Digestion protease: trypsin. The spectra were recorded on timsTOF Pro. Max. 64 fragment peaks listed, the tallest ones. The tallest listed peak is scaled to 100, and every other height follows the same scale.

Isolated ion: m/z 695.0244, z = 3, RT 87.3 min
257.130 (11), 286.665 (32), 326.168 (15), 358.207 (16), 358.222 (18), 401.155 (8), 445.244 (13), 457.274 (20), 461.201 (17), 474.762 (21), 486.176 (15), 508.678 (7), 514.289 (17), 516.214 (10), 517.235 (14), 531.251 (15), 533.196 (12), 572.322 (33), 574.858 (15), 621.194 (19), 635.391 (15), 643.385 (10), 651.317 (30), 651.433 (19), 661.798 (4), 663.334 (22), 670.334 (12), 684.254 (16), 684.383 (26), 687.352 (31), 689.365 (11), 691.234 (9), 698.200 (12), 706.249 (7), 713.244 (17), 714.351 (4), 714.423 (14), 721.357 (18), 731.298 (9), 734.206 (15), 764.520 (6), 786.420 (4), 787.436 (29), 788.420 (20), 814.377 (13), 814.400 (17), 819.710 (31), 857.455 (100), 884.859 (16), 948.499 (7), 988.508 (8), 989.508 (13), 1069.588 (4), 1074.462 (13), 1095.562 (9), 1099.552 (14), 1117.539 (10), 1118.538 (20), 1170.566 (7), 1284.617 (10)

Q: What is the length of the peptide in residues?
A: It contains 18 residues.

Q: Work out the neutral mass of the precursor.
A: Multiplying (m/z − 1.00728) by 3 gives a neutral mass of 2082.051 Da.

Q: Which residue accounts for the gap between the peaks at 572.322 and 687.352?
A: The match is aspartate (D): gap 115.030, residue mass 115.027.

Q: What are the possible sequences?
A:
  FPIVPEVPSEMAVDFHLR: confident

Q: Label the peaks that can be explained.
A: y4 = 572.322, y4++ = 286.665, y5 = 687.352, y6 = 786.420, y7 = 857.455, y8 = 988.508, y9 = 1117.539, y11++ = 651.317, b3 = 358.207, b4 = 457.274, b10 = 1095.562, y5-NH3 = 670.334, y9-H2O = 1099.552, y11-NH3 = 1284.617, b9-H2O = 948.499, parent-NH3+++ = 689.365, VPE internal = 326.168